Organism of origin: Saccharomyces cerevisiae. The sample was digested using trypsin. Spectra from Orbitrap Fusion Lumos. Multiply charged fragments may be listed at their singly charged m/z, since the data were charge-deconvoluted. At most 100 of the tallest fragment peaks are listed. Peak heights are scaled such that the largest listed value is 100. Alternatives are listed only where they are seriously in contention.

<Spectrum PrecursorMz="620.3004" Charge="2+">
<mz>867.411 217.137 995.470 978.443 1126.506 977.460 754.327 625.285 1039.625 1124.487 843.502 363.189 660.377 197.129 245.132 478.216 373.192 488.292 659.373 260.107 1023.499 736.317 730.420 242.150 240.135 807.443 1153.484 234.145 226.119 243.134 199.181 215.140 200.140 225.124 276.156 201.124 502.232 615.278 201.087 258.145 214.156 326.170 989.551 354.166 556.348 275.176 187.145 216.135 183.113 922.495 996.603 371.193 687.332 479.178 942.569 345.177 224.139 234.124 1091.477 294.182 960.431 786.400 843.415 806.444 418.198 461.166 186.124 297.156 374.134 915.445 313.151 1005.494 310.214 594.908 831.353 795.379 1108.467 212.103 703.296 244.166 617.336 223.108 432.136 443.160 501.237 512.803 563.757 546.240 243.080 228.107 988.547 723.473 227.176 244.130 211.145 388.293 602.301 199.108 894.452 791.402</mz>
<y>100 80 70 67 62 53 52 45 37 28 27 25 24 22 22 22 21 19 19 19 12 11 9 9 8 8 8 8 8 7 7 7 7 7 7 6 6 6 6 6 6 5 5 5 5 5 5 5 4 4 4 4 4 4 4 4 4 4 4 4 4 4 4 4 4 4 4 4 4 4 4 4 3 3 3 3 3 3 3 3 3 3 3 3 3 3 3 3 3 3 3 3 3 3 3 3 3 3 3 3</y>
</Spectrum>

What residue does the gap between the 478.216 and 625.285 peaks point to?
That is a gap of 147.069, so it matches phenylalanine (F) (residue mass 147.068).

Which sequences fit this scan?
IMQLEFDSEK
Confidence: 99%

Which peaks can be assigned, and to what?
214.156 internal-QL-CO, 215.140 internal-LE-CO, 217.137 a2, 225.124 internal-LE-H2O, 242.150 internal-QL, 243.134 internal-LE, 245.132 b2, 258.145 y2-H2O, 260.107 internal-MQ, 276.156 y2, 345.177 y3-H2O, 363.189 y3, 371.193 internal-QLE, 373.192 b3, 478.216 y4, 479.178 internal-EFDS, 502.232 internal-MQLE, 563.757 y9^2, 625.285 y5, 736.317 y6-H2O, 754.327 y6, 867.411 y7, 977.460 y8-H2O, 978.443 y8-NH3, 995.470 y8, 1126.506 y9